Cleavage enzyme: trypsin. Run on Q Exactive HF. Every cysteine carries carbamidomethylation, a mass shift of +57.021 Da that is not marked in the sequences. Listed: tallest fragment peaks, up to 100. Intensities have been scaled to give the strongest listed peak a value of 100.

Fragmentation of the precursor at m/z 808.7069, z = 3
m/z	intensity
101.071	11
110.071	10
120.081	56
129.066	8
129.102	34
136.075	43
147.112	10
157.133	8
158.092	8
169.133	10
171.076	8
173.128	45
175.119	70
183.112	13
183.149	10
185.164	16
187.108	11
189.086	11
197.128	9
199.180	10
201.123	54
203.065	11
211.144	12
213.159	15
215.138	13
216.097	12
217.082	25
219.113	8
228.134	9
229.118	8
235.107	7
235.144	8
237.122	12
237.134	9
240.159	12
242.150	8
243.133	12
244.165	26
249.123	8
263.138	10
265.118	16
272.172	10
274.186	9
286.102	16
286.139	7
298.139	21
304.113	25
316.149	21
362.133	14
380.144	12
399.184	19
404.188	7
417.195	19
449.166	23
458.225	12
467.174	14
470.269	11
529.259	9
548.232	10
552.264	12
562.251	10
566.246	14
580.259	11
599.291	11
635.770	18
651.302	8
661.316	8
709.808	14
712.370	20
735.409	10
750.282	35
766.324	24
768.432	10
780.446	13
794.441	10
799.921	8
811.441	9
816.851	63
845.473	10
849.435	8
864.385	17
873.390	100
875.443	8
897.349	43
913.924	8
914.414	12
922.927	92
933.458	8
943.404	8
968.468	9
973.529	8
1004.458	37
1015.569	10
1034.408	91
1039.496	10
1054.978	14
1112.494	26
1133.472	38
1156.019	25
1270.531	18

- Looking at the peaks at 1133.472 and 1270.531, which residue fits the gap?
  The distance between the peaks is 137.059, which fits the residue mass of histidine (H), 137.059.

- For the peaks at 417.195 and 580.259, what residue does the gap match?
  The spacing comes out at 163.064. That corresponds to tyrosine (Y), residue mass 163.063.

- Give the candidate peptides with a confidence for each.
  - LSDTYVLTNFHVHFGCENDR (prob. 0.99)

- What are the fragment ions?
  873.390  y14++
922.927  y15++
1034.408  y8+
175.119  y1+
816.851  y13++
120.081  imm. F
201.123  b2+
173.128  a2+
897.349  y7+
136.075  imm. Y
1133.472  y9+
1004.458  y16++
750.282  y6+
1112.494  y18++
304.113  int(SDT)
217.082  int(DT)
1156.019  y19++
766.324  y12++
298.139  b3-H2O+
316.149  b3+
417.195  b4+
399.184  b4-H2O+
635.770  y10++
1270.531  y10+
864.385  y14-H2O++
185.164  int(VL-CO)
286.102  int(SDT-H2O)
265.118  int(TY)
213.159  int(VL)
1054.978  y17++
467.174  int(SDTY)
362.133  int(DTY-H2O)
215.138  int(LT)
183.112  b2-H2O+
380.144  int(DTY)
914.414  y15-NH3++
237.122  int(TY-CO)
552.264  a5+
216.097  int(TN)
203.065  int(SD)
189.086  int(DT-CO)
580.259  b5+
562.251  b5-H2O+
110.071  imm. H
263.138  int(YV)
237.134  int(HV)
197.128  int(LT-H2O)
158.092  y1-NH3+
875.443  b8-H2O+
235.144  int(YV-CO)
661.316  b6-H2O+
913.924  y15-H2O++
404.188  y3+